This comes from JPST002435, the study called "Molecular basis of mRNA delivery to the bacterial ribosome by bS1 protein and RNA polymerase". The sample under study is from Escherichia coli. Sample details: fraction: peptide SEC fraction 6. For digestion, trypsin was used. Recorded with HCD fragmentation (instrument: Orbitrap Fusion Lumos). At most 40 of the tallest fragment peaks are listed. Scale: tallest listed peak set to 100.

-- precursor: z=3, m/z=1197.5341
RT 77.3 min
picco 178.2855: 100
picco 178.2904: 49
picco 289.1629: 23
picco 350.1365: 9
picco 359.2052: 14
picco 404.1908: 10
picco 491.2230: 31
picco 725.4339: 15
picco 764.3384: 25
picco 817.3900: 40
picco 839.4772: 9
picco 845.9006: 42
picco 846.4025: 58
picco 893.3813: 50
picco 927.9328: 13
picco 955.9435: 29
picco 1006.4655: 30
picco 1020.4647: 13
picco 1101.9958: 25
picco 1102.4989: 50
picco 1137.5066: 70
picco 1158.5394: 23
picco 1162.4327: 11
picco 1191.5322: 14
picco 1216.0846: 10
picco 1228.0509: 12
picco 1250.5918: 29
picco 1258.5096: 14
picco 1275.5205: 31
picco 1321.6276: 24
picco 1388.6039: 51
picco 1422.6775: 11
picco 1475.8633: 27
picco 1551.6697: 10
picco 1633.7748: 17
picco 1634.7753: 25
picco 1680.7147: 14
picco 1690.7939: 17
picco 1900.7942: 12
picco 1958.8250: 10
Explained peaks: y2 (289.1629) | y3 (404.1908) | y4 (491.2230) | y6 (764.3384) | y7 (893.3813) | y8 (1006.4655) | y9 (1137.5066) | y10 (1250.5918) | y11 (1321.6276) | y12 (1422.6775) | y15 (1633.7748) | y15 2+ (817.3900) | y16 (1690.7939) | y16 2+ (845.9006) | y18 2+ (955.9435) | y19 2+ (1020.4647) | y20 2+ (1101.9958) | y21 2+ (1158.5394) | b12 (1162.4327) | b13 (1275.5205) | b14 (1388.6039) | b15 (1551.6697) | b16 (1680.7147) | b18 (1900.7942) | p-H2O 3+ (1191.5322) | internal-YEG (350.1365) | y16 2+ isotope (846.4025) | y20 2+ isotope (1102.4989) | y15 isotope (1634.7753)
Leading candidate: GVGGDDDANMETIIYEGYGPGGTAIMIEC[Carbamidomethyl]LSDNR
How sure: almost certain
Alternatives: -
Modified residues: carbamidomethylation on C29
Calculated mass: 3589.5647 Da
Precursor error: +4.4 ppm
Bond coverage: 17 of 33
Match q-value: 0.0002
Protein match: Probable transcriptional regulatory protein YebC (yebC, P67176)
Residues: 73-106
Taxon: Escherichia coli